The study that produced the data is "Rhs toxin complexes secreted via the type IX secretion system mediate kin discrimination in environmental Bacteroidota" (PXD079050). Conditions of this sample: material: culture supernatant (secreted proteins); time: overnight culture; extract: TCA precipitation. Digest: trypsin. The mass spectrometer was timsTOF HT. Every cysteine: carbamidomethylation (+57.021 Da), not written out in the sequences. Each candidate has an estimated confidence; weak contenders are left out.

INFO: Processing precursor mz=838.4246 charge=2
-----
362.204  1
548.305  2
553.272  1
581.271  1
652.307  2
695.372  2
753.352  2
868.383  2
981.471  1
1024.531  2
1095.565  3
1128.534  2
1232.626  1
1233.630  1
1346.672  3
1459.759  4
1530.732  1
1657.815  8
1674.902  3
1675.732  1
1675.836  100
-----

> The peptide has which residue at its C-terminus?
Residue: lysine (K).

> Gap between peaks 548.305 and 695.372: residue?
Peak-to-peak difference 147.067; matches phenylalanine (F), residue mass 147.068.

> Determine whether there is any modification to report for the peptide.
No modification to report.

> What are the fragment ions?
362.204 -> y3; 548.305 -> y5; 695.372 -> y6; 1024.531 -> y9; 1095.565 -> y10; 1232.626 -> y11; 1346.672 -> y12; 1459.759 -> y13; 581.271 -> b5; 652.307 -> b6; 753.352 -> b7; 868.383 -> b8; 981.471 -> b9; 1128.534 -> b10; 553.272 -> a5; 1675.836 -> precursor; 1233.630 -> y11 iso1

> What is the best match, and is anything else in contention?
TDINHATDLFSVNTK
Certainty: firm
Also possible: nothing close

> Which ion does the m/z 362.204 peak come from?
m/z 362.204 is identified as y3, representing the last 3 residues (NTK), charge 1+.